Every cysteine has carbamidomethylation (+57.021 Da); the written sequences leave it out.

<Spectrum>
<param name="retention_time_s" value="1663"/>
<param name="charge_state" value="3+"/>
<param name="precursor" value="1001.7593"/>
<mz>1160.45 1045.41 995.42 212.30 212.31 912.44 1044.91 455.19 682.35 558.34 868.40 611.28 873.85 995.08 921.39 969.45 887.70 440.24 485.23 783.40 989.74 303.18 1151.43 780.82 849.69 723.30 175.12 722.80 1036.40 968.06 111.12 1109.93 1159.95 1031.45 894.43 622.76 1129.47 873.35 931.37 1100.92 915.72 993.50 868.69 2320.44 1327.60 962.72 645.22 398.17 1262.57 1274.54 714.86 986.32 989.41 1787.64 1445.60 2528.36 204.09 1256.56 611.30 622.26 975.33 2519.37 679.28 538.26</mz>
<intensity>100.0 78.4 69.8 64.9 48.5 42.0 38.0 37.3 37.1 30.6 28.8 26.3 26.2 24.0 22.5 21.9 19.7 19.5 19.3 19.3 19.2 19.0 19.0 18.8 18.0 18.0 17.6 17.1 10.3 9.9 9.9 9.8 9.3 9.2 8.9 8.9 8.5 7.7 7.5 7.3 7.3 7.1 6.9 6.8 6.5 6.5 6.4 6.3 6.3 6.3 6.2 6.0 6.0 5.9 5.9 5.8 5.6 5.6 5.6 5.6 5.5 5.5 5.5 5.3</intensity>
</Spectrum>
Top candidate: [Acetyl]-AGMRVKTEPMDADDSNNCTGQNEHQR
Confidence: 98%
Elemental formula: C116H187N41O47S3; Calculated mass: 3002.2665 Da; Species: Homo sapiens; Precursor neutral mass: 3002.256 Da
Fragment assignments: 175.12 (y1), 303.18 (y2), 440.24 (y3), 868.40 (y7), 969.45 (y8), 485.23 (y8^2), 1129.47 (y9), 622.26 (y10^2), 679.28 (y11^2), 722.80 (y12^2), 873.35 (y15^2), 1044.91 (y18^2), 1159.95 (y20^2), 1036.40 (y18-NH3^2), 1100.92 (y19-NH3^2), 1151.43 (y20-NH3^2), 645.22 (internal-PMDADD), 723.30 (y12^2+i), 1045.41 (y18^2+i)

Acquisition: Sample source (organism): Homo sapiens. Experimental condition: strain: U2OS; material: cells; extract: SUMO-modified peptides enriched; method: Q Exactive HF, unfractionated; fraction: unfractionated. Fragmentation by HCD.